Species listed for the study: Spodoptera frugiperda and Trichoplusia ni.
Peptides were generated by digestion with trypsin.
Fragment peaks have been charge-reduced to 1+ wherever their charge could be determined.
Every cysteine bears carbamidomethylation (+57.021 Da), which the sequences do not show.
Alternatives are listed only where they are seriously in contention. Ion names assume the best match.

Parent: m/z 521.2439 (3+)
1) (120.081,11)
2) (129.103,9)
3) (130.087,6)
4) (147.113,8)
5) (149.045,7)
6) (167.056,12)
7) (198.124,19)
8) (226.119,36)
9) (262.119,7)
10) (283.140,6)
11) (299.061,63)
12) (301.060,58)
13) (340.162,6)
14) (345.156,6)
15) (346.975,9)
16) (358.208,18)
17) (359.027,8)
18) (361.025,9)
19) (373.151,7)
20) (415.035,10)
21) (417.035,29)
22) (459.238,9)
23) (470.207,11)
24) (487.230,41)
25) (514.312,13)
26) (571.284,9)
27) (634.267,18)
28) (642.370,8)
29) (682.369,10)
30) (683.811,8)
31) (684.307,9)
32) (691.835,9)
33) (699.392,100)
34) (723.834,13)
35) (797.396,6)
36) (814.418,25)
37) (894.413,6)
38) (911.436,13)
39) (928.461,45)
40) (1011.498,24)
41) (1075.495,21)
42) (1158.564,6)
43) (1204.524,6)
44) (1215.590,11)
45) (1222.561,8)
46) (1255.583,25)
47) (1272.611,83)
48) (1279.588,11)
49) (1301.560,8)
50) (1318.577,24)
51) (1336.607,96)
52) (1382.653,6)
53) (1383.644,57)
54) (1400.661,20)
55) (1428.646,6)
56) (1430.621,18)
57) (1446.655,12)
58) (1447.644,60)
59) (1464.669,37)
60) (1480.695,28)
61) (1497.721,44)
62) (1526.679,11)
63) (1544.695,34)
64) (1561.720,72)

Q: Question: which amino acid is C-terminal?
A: Lysine, K.

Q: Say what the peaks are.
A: 147.11 -> y1 +K, 358.21 -> y3 +PN, 514.31 -> y4 +R, 642.37 -> y5 +Q, 699.39 -> y6 +G, 814.42 -> y7 +D, 928.46 -> y8 +N, 1075.50 -> y9 +M(+15.99), 1222.56 -> y10 +F, 1279.59 -> y11 +G, 1336.61 -> y12 +G, 1464.67 -> y13 +Q, 226.12 -> b2 +PQ, 283.14 -> b3 +G, 340.16 -> b4 +G, 487.23 -> b5 +F, 634.27 -> b6 +M(+15.99), 1204.52 -> b11, 1301.56 -> b12 +P, 129.10 -> y1-H2O, 130.09 -> y1-NH3, 682.37 -> y6-NH3, 797.40 -> y7-NH3, 911.44 -> y8-NH3, 1011.50 -> y9-CH4SO, 1158.56 -> y10-CH4SO, 1215.59 -> y11-CH4SO, 1272.61 -> y12-CH4SO, 1400.66 -> y13-CH4SO, 1446.66 -> y13-H2O, 1447.64 -> y13-NH3, 723.83 -> y13-H2O 2+, 470.21 -> b5-NH3, 684.31 -> b7-CH4SO, 198.12 -> a2, 459.24 -> a5, 1561.72 -> p, 262.12 -> int(GGF), 120.08 -> Imm-F

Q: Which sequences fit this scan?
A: PQGGFM(+15.99)NDGQRPNK
Reliability: near certain